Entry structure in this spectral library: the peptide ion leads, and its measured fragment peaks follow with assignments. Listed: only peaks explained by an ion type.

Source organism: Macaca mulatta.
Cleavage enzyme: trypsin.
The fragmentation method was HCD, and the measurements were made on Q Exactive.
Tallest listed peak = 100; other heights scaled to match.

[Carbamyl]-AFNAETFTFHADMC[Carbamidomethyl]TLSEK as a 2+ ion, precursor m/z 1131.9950
120.081 | 74 immonium F
129.102 | 19 y1-H2O
130.086 | 15 y1-NH3
147.112 | 44 y1
258.146 | 23 y2-H2O
262.118 | 100 b2
276.155 | 12 y2
333.156 | 17 internal-FNA
363.188 | 92 y3
376.162 | 62 b3
447.199 | 99 b4
476.264 | 20 y4
576.241 | 18 b5
659.276 | 23 b6-H2O
677.288 | 14 b6
737.353 | 14 y6
868.394 | 17 y7
944.403 | 22 y16²⁺
983.421 | 50 y8
1054.444 | 50 y9
1074.970 | 24 y18²⁺
1123.471 | 64 prec-NH3²⁺
1191.500 | 79 y10
1338.569 | 39 y11
1439.609 | 39 y12
1586.709 | 15 y13
1687.727 | 16 y14
Conf.: 0.90

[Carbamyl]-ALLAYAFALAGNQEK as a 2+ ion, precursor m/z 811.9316
115.050 | 4 b1
120.081 | 33 immonium F
130.086 | 4 y1-NH3
147.112 | 3 y1
200.139 | 4 a2
228.134 | 83 b2
276.155 | 3 y2
313.223 | 5 a3
341.218 | 100 b3
371.166 | 3 internal-AGNQ
387.190 | 4 y3-NH3
412.255 | 95 b4
518.250 | 9 y4
575.281 | 34 y5
759.400 | 25 y7
793.425 | 10 b7
830.436 | 25 y8
977.513 | 29 y9
1048.547 | 32 y10
1211.598 | 23 y11
1282.640 | 5 y12
1283.634 | 6 y12 isotope
Conf.: 0.90